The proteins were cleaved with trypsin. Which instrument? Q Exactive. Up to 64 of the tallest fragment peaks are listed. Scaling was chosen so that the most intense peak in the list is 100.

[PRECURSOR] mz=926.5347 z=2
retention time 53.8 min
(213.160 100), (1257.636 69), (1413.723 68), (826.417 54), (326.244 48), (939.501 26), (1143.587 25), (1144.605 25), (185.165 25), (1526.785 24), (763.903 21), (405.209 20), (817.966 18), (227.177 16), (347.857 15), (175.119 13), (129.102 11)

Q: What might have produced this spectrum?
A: VLILGVNGFIGNHLTER (confident, 99%)

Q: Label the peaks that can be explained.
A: {"y1": 175.12, "a2": 185.17, "b2": 213.16, "int LI": 227.18, "b3": 326.24, "y3": 405.21, "y14(2+)": 763.90, "y7": 826.42, "y8": 939.50, "y10": 1143.59, "y11": 1257.64, "y13": 1413.72}